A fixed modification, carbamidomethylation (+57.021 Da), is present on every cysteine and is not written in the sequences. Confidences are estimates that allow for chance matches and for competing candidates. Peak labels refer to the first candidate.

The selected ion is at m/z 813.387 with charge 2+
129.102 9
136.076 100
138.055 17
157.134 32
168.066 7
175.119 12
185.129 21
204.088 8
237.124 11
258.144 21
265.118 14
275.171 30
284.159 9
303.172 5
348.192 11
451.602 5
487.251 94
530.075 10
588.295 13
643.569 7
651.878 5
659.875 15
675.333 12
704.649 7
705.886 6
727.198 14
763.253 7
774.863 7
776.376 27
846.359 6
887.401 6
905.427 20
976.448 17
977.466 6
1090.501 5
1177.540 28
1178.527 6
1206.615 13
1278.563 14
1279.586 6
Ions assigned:
- 275.17: y2
- 487.25: y4
- 588.30: y5
- 675.33: y6
- 776.38: y7
- 905.43: y8
- 976.45: y9
- 1090.50: y10
- 1177.54: y11
- 1278.56: y12
- 185.13: b2
- 348.19: b3
- 129.10: y1-H2O
- 258.14: y2-NH3
- 887.40: y8-H2O
- 157.13: a2
- 237.12: YT-CO internal
- 265.12: YT internal
- 136.08: Imm-Y
Match: ALYTSNAETSTPDQK 0.99
Mods: none
Molecular formula: C68H108N18O28
Theoretical neutral mass: 1624.7580 Da
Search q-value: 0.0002
Protein match: Uncharacterized protein (Tb03.5L5.570, Q580T8)
Species: Trypanosoma brucei

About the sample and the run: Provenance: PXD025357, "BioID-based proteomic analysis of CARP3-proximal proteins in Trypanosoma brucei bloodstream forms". The sample was taken from Trypanosoma brucei. Recorded for this sample: material: cells; time: bloodstream form. The protein sample was treated with trypsin for digestion. The peptides were measured on Q Exactive. Multiply charged fragments may be listed at their singly charged m/z, since the data were charge-deconvoluted.